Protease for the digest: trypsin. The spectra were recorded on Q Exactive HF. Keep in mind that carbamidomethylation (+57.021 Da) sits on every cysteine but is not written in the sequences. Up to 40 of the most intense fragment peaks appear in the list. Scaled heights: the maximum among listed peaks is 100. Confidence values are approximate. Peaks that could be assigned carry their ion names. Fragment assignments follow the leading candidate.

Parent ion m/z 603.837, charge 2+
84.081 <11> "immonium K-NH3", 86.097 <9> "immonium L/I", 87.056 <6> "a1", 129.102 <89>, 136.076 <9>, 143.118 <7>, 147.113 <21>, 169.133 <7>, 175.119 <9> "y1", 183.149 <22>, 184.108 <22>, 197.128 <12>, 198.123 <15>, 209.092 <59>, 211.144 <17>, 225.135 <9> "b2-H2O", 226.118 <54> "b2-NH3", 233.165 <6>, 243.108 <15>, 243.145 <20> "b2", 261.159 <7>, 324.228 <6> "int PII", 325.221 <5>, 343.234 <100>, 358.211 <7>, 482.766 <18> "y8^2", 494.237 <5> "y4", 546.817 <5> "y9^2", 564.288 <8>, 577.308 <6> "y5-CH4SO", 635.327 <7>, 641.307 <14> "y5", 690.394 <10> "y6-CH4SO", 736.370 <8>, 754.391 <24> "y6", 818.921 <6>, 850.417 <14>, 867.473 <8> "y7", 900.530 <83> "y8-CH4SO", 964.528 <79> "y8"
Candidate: NKPIIFTM[+15.9949]AR
Estimated confidence: uncertain
Other candidates: NKPILFTM[+15.9949]AR (uncertain)
The I/L forms fit the peaks equally well.
Precursor neutral mass: 1205.659 Da